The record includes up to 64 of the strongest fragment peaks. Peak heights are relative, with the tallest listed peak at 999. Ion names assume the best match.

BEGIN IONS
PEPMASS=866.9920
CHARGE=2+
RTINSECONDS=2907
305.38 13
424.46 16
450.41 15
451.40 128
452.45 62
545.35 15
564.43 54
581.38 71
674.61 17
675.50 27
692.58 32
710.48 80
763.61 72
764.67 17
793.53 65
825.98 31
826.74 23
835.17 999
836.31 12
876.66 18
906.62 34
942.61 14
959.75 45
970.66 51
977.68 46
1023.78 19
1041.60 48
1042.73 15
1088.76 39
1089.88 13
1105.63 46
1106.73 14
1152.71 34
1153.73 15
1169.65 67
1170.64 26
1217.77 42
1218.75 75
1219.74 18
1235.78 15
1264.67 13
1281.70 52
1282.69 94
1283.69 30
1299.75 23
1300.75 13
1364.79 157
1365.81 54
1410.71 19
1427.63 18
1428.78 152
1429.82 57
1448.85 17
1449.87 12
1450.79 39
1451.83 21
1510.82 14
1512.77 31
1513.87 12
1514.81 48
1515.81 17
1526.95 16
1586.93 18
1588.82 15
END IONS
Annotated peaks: y1 +K[iTRAQ8plex] 451.40, y2 +I 564.43, y3 +Q 692.58, y4 +A 763.61, y8 1281.70, b2 +[iTRAQ8plex]-FE 581.38, b3 +E 710.48, b5 +M[Oxidation]I 970.66, b6 +A 1041.60, b7 +Q 1169.65, b8 +I 1282.69, y3-NH3 675.50, y4 isotope 764.67, b6 isotope 1042.73, b7 isotope 1170.64, b8 isotope 1283.69
Possible sequences:
1) [iTRAQ8plex]-FEEM[Oxidation]IAQIK[iTRAQ8plex]: 0.99
Mods: an iTRAQ 8-plex tag on the N-terminus, oxidation on M4 and an iTRAQ 8-plex tag on K9
Elemental formula: C64[13C]14H129N17[15N]2O22S
Calculated mass: 1731.9691 Da
Error: +0.2 ppm
Intensity explained: 26%
From protein: T-complex protein 1 subunit epsilon (Cct5, Q68FQ0)
Protein positions: 285-293
Residues whose order the peaks leave open: M4-I5

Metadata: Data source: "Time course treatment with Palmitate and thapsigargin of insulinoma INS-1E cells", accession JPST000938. The material is from Rattus rattus. Experimental condition: material: INS-1E insulinoma cells; strain: INS-1E. Proteolysis: trypsin. The instrument was LTQ Orbitrap Velos, and the fragmentation method was CID. Fragment m/z values are accurate only to about 0.5.